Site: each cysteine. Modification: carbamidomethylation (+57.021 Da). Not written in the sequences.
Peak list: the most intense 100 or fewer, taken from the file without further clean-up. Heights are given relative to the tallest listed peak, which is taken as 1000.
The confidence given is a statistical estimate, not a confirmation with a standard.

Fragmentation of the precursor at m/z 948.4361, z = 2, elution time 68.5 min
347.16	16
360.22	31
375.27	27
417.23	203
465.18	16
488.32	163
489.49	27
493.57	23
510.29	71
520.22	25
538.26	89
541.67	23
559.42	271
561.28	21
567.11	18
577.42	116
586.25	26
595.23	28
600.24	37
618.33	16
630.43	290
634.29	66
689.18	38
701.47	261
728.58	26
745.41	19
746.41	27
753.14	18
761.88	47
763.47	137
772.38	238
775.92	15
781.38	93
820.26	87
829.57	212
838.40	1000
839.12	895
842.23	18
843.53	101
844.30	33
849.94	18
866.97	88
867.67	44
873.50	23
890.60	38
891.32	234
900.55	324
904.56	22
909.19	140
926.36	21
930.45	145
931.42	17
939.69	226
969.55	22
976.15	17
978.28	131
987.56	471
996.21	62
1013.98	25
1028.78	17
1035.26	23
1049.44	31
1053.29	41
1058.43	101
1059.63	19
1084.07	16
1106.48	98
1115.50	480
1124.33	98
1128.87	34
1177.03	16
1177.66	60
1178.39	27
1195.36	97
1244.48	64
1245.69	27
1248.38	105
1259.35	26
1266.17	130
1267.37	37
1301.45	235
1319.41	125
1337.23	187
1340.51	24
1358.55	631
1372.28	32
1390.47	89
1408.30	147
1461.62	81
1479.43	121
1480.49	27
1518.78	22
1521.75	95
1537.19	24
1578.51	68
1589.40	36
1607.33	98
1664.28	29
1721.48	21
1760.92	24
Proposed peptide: YGPGYGGEGASGAAAAAAGAGGR
Probability correct: 0.99
Modifications: none; Mass error: +1.0 ppm; Matched intensity: 73%; Bond coverage: 17 of 22; Protein: Major ampullate spidroin 3C variant 1 (MaSp3C1, A0A8X6USJ2); Taxon: Nephila pilipes; Residues the ladder does not order: G2-G4, A20-R23
Peak annotations: y4 360.22 | y5 417.23 | y6 488.32 | y7 559.42 | y8 630.43 | y9 701.47 | y10 772.38 | y11 843.53 | y12 900.55 | y13 987.56 | y14 1058.43 | y15 1115.50 | y16 1244.48 | y17 1301.45 | y18 1358.55 | y19 1521.75 | y22++ 866.97 | b4 375.27 | b5 538.26 | b6 595.23 | b8 781.38 | b9 838.40 | b10 909.19 | b11 996.21 | b12 1053.29 | b13 1124.33 | b14 1195.36 | b18 1479.43 | y13-H2O 969.55 | y18-H2O 1340.51 | y21-H2O++ 829.57 | b5-H2O 520.22 | b7-H2O 634.29 | b8-H2O 763.47 | b9-H2O 820.26 | b10-H2O 891.32 | b11-H2O 978.28 | b12-H2O 1035.26 | b13-H2O 1106.48 | b14-H2O 1177.66 | b15-H2O 1248.38 | b16-H2O 1319.41 | b17-H2O 1390.47 | b18-H2O 1461.62 | b19-H2O 1518.78 | a5 510.29 | precursor-H2O++ 939.69 | y6 13C 489.49 | y14 13C 1059.63 | b18 13C 1480.49

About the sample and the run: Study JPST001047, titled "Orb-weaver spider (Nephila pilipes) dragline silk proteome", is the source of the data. The sample under study is from Nephila pilipes. Digestion was done with trypsin. Spectrometer: LTQ Orbitrap. Fragments were measured at unit resolution, so match them within 0.5 m/z.